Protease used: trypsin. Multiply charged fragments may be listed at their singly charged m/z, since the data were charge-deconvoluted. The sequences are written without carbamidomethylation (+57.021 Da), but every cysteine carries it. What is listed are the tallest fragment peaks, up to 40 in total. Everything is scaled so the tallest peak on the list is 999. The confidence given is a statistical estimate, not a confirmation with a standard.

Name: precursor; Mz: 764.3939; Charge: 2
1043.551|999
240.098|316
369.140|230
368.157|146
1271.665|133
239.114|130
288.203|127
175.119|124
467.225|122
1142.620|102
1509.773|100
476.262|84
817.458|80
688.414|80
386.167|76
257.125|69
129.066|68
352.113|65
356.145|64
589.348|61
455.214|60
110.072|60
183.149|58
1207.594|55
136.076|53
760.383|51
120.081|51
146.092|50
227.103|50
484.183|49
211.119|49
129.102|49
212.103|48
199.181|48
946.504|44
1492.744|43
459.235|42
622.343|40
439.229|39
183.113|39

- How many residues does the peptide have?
  Length: 13 residues.

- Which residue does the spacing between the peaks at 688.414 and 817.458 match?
  Gap of 129.044 observed, consistent with residue mass 129.043 for glutamate (E).

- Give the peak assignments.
  * 175.119 = y1
* 476.262 = y4
* 589.348 = y5
* 688.414 = y6
* 817.458 = y7
* 946.504 = y8
* 1043.551 = y9
* 1142.620 = y10
* 1271.665 = y11
* 257.125 = b2
* 386.167 = b3
* 459.235 = y4-NH3
* 239.114 = b2-H2O
* 240.098 = b2-NH3
* 368.157 = b3-H2O
* 369.140 = b3-NH3
* 467.225 = b4-H2O
* 227.103 = int. PE
* 356.145 = int. PEE
* 455.214 = int. EVPE
* 120.081 = F immonium

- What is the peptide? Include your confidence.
  QQEVPEEVIGPFR
Certainty: confident, 99%

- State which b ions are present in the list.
  b2 and b3.

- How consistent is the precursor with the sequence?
  Calculated m/z: 764.3937; error: +0.2 ppm.